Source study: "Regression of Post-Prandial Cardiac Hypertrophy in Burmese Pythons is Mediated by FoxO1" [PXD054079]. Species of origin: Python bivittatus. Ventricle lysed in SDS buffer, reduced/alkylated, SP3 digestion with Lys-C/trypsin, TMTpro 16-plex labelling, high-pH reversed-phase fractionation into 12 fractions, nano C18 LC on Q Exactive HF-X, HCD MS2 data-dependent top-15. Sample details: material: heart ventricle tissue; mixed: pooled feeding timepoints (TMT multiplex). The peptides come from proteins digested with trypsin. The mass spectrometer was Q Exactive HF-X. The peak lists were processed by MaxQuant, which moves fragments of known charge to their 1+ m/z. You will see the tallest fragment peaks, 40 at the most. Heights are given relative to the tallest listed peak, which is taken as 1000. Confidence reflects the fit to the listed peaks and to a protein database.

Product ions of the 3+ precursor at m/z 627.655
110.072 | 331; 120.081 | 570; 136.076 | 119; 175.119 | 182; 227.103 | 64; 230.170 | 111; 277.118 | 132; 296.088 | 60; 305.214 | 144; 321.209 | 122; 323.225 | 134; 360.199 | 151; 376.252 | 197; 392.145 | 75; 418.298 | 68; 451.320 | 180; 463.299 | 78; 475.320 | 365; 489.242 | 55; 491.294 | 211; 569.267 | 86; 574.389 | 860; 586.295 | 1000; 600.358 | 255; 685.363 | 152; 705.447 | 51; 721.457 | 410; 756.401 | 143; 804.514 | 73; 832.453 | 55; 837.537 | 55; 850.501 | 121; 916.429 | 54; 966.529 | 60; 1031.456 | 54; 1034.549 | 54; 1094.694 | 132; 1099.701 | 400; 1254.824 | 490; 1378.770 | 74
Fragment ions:
| m/z | ion |
|---|---|
| 175.12 | y1 +R |
| 360.20 | y3 +AN |
| 489.24 | y4 +E |
| 586.30 | y5 +P |
| 685.36 | y6 +V |
| 756.40 | y7 +A |
| 916.43 | y8 +C[+57.0215] |
| 1031.46 | y9 +D |
| 376.25 | b1 +[+304.2071]-A |
| 475.32 | b2 +V |
| 574.39 | b3 +V |
| 721.46 | b4 +F |
| 850.50 | b5 +E |
| 569.27 | y5-NH3 |
| 227.10 | PE internal |
| 277.12 | FE internal |
| 392.15 | FED internal |
| 120.08 | Imm-F |
| 305.21 | intact tag |
Ranking:
1. [+304.2071]-AVVFEDC[+57.0215]AVPEANR: high, 99%
Elemental formula: C75[13C]7H130N20[15N]2O26S
Explained intensity: 61%
From protein: Isobutyryl-CoA dehydrogenase, mitochondrial (ACAD8, A0A9F2NC77)
Residues: 241-254
Stretches of unproven order: A12-N13